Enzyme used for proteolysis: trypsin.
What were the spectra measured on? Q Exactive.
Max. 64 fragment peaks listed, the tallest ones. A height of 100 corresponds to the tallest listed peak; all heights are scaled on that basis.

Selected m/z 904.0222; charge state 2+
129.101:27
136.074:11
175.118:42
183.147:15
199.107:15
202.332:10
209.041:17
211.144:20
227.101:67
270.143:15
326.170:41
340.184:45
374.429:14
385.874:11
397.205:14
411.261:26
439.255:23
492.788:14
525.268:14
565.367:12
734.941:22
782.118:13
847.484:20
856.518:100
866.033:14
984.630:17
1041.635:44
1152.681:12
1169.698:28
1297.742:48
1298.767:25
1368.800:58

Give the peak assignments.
{"y_1 +R": 175.118, "y_8": 856.518, "y_9 +K": 984.630, "y_10 +G": 1041.635, "y_11 +Q": 1169.698, "y_13 +GA": 1297.742, "y_14 +A": 1368.800, "y_17++ +PEV": 847.484, "b_2 +LP": 211.144, "b_3 +E": 340.184, "b_4 +V": 439.255, "y_11-NH3": 1152.681, "a_2": 183.147, "a_4": 411.261, "internal PE-CO": 199.107, "internal PE": 227.101, "internal PEV": 326.170, "internal PEVA": 397.205, "internal PEVAGA": 525.268}

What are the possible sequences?
LPEVAGAQGKPLSISALR (very high)

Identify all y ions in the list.
y1, y8, y9, y10, y11, y13, y14 and y17.

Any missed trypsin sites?
Missed sites: 0.

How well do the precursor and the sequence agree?
The calculated m/z equals 904.0254; accordingly, the error equals -3.6 ppm.